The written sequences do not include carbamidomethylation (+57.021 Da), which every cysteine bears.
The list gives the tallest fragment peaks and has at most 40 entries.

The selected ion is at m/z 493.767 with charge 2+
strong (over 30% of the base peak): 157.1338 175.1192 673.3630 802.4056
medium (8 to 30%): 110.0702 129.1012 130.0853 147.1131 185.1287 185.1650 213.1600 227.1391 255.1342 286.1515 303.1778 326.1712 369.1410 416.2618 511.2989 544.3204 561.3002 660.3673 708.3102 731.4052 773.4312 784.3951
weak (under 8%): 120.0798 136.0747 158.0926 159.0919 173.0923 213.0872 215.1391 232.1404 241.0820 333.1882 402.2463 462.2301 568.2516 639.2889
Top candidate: ALEEQLQR - 55%; ALEEQLAGR - 35%
Observed mass: 985.519 Da
Fragment assignments for the first candidate:
mz,ion
175.1192,y1
303.1778,y2
416.2618,y3
544.3204,y4
673.3630,y5
802.4056,y6
185.1287,b2
158.0926,y1-NH3
286.1515,y2-NH3
784.3951,y6-H2O
157.1338,a2

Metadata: This one is from Homo sapiens. Sample details: clinical group: histologically normal; time: adult; material: retina; extract: SDS-PAGE gel protein fractionation; method: gel fractionation, LTQ Orbitrap Elite; fraction: 03. The fragments were produced by HCD.